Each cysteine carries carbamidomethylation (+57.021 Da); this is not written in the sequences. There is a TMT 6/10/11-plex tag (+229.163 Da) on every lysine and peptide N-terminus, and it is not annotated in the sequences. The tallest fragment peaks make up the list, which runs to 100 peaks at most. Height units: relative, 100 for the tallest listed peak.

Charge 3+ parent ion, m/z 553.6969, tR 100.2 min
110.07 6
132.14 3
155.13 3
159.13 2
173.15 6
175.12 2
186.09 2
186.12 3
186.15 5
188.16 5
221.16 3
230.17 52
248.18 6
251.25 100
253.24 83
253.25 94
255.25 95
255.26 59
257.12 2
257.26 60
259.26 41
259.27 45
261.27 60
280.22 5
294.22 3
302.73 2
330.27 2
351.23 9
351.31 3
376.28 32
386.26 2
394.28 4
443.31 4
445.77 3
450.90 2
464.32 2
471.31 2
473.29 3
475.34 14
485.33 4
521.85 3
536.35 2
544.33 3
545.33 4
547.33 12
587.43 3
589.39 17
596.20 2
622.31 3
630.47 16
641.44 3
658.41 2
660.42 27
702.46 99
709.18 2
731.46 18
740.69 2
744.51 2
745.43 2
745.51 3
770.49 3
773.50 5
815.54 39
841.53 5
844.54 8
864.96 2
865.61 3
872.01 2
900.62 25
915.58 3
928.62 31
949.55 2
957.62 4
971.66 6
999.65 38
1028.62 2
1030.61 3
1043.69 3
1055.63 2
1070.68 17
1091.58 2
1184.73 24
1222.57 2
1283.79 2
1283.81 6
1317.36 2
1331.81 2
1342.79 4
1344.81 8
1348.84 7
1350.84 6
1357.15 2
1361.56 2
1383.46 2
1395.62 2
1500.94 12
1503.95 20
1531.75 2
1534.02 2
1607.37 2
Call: KDLLAANVK 99%
Monoisotopic mass: 1658.0699 Da
Error: -0.6 ppm
Share of listed intensity explained: 34%
Bonds covered: 8 of 8
Protein: Malate dehydrogenase (MGAL_10B049307, Q3S892)
Location: 99-107
Protein's organism: Mytilus galloprovincialis
Order taken from the database: none
Matched peaks: 230.17 = whole tag; 257.12 = int(AAN); 294.22 = b1++; 376.28 = y1; 475.34 = y2; 587.43 = b1; 589.39 = y3; 660.42 = y4; 702.46 = b2; 731.46 = y5; 815.54 = b3; 844.54 = y6; 900.62 = a4; 928.62 = b4; 957.62 = y7; 971.66 = a5; 999.65 = b5; 1055.63 = y8-NH3; 1070.68 = b6; 1184.73 = b7; 1283.81 = b8

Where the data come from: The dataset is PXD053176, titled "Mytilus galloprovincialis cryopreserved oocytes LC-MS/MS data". Material from Mytilus galloprovincialis was analysed. Proteins were proteolysed with trypsin. The peptides were measured on LTQ Orbitrap Elite.